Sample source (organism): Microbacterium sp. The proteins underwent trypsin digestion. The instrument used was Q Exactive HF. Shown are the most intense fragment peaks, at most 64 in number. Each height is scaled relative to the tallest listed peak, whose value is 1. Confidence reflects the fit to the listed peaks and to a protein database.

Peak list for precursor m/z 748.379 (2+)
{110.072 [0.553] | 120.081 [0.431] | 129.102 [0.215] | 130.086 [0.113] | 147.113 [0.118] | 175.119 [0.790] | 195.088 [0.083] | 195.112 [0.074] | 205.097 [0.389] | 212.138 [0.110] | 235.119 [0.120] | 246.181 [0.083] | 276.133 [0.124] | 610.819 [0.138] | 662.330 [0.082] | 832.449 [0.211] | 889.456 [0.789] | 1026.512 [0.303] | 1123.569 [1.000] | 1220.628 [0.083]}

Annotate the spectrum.
175.119 = y1 +R, 662.330 = y6, 832.449 = y8 +GI, 889.456 = y9 +G, 1026.512 = y10 +H, 1123.569 = y11 +P, 1220.628 = y12 +P, 610.819 = y12^2, 205.097 = b2 +FG, 276.133 = b3 +A, 195.088 = int HG, 195.112 = int PP, 235.119 = int PH, 110.072 = imm. H, 120.081 = imm. F

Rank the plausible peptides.
FGAPPHGGIALGMDR
How sure: firm, 99%

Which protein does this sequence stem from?
Aspartate--tRNA ligase (aspS, A0ACD4B8C9, Microbacterium maritypicum), residues 526 to 540.

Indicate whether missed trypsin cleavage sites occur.
Missed sites: 0.